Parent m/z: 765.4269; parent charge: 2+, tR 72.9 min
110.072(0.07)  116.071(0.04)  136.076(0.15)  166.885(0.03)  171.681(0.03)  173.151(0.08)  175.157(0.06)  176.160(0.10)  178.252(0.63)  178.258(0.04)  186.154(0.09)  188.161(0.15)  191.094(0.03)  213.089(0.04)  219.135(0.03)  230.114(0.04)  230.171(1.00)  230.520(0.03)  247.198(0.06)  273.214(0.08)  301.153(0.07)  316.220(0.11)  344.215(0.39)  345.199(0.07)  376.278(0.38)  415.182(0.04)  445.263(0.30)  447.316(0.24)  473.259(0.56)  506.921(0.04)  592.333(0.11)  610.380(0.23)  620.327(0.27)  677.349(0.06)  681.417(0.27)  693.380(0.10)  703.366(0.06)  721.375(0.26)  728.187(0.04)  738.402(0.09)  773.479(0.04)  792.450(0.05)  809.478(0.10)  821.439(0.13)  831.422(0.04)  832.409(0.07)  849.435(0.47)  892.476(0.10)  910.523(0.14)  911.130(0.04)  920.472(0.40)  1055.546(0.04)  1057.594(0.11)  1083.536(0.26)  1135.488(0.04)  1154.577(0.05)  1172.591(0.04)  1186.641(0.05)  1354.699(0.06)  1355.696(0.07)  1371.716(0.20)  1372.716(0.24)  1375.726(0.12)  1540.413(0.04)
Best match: [TMT6plex]-NEFTQAYAK[TMT6plex]
Assignment confidence: near certain, 99%
Modifications: a TMT 6/10/11-plex tag on the N-terminus and a TMT 6/10/11-plex tag on K9
Formula: C64[13C]8H110N14[15N]2O20
Calculated monoisotopic mass: 1528.8291 Da
Backbone bonds with an ion: 8 of 8
Residues whose order the peaks leave open: none
Peak identities:
imm Y	136.076
int(TQ)	230.114
intact tag	230.171
int(TQA)	301.153
a1	316.220
b1	344.215
y1	376.278
a2	445.263
y2	447.316
b2	473.259
a3	592.333
y3	610.380
b3	620.327
y4	681.417
a4	693.380
b4-H2O	703.366
b4	721.375
y5-NH3	792.450
y5	809.478
a5	821.439
b5-H2O	831.422
b5-NH3	832.409
b5	849.435
a6	892.476
y6	910.523
b6	920.472
a7	1055.546
y7	1057.594
b7	1083.536
b8	1154.577
y8	1186.641

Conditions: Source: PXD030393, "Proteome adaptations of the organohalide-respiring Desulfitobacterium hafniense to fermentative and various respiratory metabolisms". The material is from Desulfitobacterium hafniense DCB-2. Experimental condition: strain: DCB-2; material: cells; extract: OFF-Gel peptide fraction; fraction: 07. The protease here was trypsin. The peptide ions were fragmented by HCD; the mass spectrometer was Orbitrap Fusion Lumos.